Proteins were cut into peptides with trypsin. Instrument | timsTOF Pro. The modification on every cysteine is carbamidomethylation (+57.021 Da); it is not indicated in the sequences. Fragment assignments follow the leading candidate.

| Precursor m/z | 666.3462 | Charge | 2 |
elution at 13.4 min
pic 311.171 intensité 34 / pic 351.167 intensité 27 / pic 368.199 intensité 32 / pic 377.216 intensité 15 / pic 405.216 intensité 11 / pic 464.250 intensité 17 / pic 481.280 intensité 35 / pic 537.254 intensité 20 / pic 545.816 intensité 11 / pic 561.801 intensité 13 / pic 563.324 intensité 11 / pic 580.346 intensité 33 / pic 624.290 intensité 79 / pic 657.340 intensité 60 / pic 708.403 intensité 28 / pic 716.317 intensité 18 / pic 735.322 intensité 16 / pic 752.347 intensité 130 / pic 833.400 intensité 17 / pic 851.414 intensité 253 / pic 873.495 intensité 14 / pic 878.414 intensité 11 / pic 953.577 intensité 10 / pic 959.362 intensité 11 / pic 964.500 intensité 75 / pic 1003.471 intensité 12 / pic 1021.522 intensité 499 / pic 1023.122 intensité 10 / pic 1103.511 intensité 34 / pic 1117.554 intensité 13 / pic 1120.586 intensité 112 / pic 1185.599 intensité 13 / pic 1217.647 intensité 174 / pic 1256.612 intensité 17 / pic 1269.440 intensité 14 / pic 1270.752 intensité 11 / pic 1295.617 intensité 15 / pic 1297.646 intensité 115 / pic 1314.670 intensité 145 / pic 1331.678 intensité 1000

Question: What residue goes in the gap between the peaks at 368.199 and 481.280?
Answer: The spacing of 113.081 matches leucine or isoleucine (L/I), whose residue mass is 113.084.

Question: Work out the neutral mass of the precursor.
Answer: Multiplying (m/z − 1.00728) by 2 gives a neutral mass of 1330.678 Da.

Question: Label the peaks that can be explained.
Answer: 537.254 y(5) | 624.290 y(6) +S | 752.347 y(7) +Q | 851.414 y(8) +V | 964.500 y(9) +I | 1021.522 y(10) +G | 1120.586 y(11) +V | 1217.647 y(12) +P | 311.171 b(3) +NPV | 368.199 b(4) +G | 481.280 b(5) +I | 580.346 b(6) +V | 708.403 b(7) +Q | 1185.599 b(12) | 735.322 y(7)-NH3 | 833.400 y(8)-H2O | 351.167 b(4)-NH3 | 464.250 b(5)-NH3 | 563.324 b(6)-NH3 | 657.340 p-H2O^2

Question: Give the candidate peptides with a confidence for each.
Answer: NPVGIVQSTSSDK (99%)

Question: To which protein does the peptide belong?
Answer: Uncharacterized protein (AM587_10008044, A0A0W8BV22), residues 518 to 530 (other genes whose proteins hold it: 4).

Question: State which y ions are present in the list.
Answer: y5, y6, y7, y8, y9, y10, y11 and y12.

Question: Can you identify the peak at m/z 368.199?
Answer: m/z 368.199 is labelled b(4), which refers to the first 4 residues (NPVG), charge 1+.

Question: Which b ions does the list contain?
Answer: b3, b4, b5, b6, b7 and b12.